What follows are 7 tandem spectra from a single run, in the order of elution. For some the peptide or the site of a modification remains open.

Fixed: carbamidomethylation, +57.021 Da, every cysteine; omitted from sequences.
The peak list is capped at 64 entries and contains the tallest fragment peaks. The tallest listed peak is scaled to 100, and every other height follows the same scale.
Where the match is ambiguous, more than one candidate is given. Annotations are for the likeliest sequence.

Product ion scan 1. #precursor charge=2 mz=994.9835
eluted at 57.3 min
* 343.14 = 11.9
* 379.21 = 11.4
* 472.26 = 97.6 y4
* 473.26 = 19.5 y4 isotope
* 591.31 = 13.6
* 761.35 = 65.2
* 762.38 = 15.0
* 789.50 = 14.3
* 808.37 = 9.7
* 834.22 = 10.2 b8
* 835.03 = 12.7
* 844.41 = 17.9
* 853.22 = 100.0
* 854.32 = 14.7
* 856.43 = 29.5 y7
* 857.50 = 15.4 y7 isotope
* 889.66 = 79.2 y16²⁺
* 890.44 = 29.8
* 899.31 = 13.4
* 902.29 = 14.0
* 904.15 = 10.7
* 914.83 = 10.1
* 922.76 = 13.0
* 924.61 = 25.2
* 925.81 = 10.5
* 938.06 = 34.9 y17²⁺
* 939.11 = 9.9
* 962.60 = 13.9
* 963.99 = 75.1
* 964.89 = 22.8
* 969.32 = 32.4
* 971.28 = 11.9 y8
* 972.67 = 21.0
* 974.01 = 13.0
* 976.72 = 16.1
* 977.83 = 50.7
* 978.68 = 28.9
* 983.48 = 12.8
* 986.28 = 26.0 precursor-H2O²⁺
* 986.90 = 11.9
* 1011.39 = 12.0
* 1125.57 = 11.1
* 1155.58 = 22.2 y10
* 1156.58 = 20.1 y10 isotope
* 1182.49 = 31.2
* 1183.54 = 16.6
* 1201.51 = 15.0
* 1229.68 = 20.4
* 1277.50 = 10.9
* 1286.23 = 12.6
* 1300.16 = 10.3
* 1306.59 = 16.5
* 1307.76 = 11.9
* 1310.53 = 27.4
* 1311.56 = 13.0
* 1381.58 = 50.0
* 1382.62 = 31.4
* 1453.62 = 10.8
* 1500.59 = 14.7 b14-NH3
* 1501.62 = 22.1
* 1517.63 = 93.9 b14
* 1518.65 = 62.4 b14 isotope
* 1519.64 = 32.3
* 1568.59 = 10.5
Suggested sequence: NPGESSFDLADRLDPVEK
Match probability: 0.90
Mass error: +1.9 ppm; Explained intensity: 33%; Bonds covered: 6 of 17; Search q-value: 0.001

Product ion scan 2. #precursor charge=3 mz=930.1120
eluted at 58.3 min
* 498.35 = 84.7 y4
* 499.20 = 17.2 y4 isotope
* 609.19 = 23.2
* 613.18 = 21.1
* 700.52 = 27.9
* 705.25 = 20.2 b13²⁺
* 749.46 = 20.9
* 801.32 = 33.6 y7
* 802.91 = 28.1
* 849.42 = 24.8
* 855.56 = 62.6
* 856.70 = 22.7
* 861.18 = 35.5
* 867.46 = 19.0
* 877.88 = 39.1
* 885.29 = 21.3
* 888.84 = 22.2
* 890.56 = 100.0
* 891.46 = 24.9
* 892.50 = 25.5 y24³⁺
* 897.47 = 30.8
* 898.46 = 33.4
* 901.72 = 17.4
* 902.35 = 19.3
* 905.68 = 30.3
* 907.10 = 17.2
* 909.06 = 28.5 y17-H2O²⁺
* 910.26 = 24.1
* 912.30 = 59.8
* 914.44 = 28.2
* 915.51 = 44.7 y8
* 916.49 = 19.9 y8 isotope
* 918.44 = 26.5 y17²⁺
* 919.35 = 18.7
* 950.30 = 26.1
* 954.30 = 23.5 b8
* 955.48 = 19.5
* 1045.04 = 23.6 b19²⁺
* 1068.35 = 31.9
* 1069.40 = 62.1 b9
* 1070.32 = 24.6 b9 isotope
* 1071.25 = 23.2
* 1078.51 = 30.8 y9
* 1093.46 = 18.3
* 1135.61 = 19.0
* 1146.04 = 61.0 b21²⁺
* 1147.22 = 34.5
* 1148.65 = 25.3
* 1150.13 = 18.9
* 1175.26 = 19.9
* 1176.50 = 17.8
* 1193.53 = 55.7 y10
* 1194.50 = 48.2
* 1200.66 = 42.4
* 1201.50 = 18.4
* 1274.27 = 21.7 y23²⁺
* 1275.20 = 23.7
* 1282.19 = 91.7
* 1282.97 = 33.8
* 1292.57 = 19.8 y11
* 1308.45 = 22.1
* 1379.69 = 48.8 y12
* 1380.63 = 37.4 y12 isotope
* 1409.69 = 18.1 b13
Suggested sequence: IQGM[+15.9949]EHLEN[+0.9840]GPSVSVDYNTSDPLIR
Match probability: 0.75

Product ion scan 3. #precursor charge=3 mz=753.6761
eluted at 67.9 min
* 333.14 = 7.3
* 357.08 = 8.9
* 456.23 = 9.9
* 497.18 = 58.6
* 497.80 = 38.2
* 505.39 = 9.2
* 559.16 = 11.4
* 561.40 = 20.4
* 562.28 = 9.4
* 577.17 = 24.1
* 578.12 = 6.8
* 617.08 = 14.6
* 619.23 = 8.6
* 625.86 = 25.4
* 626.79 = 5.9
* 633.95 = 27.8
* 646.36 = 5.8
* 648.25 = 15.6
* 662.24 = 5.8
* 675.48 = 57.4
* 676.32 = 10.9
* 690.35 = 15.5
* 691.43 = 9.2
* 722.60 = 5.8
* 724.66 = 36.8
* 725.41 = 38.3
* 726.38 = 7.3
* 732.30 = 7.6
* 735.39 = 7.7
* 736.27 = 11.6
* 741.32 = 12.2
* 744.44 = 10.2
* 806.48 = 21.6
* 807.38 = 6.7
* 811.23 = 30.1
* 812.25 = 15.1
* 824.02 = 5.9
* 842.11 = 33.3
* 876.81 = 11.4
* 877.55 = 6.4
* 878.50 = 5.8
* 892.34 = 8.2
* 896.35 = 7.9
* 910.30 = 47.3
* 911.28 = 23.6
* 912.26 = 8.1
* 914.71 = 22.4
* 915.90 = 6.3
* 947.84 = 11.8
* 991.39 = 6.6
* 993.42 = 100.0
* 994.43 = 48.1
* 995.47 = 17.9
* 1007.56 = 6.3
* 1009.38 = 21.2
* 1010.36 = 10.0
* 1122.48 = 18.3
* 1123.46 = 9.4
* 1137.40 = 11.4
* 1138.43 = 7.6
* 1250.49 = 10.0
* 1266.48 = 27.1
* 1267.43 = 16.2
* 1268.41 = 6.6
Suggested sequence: no reliable match

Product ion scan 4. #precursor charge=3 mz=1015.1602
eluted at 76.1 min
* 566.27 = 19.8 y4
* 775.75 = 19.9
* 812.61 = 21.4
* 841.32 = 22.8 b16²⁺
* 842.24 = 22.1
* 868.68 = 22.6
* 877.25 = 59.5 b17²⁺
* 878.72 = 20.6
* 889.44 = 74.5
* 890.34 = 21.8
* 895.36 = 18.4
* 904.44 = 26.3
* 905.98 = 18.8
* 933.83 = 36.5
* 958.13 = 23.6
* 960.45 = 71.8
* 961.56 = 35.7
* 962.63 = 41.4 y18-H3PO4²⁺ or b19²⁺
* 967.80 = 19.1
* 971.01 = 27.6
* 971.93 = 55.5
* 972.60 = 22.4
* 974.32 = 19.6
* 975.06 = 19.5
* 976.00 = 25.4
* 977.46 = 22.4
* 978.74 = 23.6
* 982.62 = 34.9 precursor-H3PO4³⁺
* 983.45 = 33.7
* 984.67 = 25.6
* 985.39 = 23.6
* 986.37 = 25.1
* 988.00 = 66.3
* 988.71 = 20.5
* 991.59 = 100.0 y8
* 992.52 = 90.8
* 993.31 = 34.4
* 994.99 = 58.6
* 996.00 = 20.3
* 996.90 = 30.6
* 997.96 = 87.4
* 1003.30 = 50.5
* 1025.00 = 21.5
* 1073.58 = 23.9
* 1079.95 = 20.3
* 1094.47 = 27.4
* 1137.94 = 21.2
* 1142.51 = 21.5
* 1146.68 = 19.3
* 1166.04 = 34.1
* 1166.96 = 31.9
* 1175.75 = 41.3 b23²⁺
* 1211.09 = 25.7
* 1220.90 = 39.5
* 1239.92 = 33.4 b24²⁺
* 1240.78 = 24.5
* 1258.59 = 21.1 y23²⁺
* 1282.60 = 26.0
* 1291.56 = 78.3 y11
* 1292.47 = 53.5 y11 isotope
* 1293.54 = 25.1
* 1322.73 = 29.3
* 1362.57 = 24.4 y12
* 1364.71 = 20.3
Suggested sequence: FGGEHVPNSPFQVTALAGDQPTVQT[+79.9663]PLR
Match probability: 0.55

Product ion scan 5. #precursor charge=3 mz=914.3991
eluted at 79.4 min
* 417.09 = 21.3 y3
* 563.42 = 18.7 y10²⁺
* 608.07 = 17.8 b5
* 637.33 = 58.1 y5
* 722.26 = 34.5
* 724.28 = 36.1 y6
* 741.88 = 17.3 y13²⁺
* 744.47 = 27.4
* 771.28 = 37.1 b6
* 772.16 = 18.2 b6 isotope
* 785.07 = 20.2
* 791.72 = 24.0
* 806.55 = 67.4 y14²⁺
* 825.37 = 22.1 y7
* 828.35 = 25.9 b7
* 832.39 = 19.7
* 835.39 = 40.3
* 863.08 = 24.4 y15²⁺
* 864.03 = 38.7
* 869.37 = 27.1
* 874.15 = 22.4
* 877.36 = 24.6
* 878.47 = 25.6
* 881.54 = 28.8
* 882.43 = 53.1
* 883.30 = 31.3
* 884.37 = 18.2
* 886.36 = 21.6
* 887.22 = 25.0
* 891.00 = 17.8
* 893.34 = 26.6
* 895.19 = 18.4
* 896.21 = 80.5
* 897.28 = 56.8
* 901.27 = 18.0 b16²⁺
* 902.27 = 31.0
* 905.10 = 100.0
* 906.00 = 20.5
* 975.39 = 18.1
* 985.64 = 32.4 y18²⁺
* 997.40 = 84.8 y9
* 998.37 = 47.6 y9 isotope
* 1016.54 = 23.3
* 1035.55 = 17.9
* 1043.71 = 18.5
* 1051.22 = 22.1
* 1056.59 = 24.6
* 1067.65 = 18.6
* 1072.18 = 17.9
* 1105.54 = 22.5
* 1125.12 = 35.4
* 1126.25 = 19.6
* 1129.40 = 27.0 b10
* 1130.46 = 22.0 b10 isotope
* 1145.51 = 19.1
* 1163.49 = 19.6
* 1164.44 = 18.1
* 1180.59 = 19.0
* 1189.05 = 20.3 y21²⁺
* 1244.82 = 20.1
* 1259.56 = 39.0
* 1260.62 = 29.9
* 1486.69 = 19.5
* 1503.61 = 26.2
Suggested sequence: AYEEDYGSTLEEDIQGDTSGYLER picked at isotope +1
Match probability: 0.99
Explained intensity: 32%; Bonds covered: 14 of 23; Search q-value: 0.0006

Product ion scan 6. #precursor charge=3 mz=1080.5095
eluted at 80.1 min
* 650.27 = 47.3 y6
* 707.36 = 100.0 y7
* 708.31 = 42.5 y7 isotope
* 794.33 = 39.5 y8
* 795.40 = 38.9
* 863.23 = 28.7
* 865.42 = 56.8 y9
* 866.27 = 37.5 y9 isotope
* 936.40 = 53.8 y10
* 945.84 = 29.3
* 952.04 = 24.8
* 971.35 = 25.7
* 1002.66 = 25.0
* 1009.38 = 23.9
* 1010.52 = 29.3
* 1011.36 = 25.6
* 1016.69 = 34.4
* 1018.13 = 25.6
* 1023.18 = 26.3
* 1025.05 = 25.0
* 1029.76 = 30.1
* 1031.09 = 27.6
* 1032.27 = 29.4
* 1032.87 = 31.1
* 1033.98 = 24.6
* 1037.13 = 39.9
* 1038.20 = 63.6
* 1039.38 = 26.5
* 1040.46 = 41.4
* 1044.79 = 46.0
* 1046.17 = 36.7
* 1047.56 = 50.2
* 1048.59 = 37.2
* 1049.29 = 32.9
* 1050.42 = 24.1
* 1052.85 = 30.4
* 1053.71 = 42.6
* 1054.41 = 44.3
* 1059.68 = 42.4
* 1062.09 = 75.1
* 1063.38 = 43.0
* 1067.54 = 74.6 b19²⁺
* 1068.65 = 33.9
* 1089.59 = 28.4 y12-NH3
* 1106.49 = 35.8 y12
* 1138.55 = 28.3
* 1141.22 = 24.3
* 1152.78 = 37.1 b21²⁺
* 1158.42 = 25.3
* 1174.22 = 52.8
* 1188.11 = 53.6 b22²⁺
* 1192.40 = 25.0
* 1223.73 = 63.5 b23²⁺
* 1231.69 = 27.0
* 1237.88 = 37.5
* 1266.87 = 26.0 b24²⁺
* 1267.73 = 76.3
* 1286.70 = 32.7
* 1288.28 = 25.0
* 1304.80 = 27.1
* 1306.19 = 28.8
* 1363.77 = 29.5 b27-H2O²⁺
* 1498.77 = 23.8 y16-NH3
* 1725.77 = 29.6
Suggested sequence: FCQ[+0.9840]EFQHYPAMGGVAPQALAVAASGPGSSFR
Match probability: 0.30
Lower-ranked matches: FCQEFQ[+0.9840]HYPAMGGVAPQALAVAASGPGSSFR, 0.30; FCQEFQHYPAMGGVAPQ[+0.9840]ALAVAASGPGSSFR, 0.20

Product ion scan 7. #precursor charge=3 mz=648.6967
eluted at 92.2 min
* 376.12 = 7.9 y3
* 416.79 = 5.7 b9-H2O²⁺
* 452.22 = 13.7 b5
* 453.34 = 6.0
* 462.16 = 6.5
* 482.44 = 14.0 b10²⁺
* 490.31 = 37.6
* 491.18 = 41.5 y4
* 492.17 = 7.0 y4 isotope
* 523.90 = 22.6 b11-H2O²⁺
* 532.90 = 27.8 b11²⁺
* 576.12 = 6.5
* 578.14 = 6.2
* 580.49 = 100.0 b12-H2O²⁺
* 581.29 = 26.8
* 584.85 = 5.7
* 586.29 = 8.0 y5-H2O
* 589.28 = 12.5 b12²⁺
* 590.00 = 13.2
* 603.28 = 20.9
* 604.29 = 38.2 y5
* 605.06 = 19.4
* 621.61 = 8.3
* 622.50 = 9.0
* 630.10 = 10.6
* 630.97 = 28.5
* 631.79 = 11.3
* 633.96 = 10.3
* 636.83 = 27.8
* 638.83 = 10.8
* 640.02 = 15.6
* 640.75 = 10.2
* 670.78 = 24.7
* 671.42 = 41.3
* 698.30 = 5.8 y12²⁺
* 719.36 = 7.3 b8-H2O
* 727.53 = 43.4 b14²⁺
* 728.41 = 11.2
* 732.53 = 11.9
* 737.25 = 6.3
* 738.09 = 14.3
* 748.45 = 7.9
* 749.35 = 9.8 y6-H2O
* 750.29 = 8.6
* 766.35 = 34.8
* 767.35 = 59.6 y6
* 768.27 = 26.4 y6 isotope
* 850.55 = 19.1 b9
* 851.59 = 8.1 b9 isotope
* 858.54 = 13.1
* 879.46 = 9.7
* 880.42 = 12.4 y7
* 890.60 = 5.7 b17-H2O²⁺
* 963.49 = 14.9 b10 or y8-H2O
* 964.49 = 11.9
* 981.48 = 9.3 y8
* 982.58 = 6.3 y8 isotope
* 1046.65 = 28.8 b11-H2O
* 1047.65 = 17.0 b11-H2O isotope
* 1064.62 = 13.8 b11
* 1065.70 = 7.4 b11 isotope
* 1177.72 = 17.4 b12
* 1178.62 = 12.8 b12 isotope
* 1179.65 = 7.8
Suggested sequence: LPAGLPTSLLTLYLDNN[+0.9840]K
Match probability: 0.50
Lower-ranked matches: LPAGLPTSLLTLYLDN[+0.9840]NK, 0.40

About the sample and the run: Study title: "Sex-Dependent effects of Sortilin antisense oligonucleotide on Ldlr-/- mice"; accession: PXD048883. Species sampled: Mus musculus. Experimental condition: material: aortic arch; genotype: Ldlr knockout; medium: high-fat diet; time: 15 weeks of treatment; treatment: control antisense oligonucleotide (ASO-CT). Enzymatic digestion was performed using trypsin. Fragmentation: CID; instrument: Orbitrap Fusion Lumos. Fragment m/z values are accurate only to about 0.5.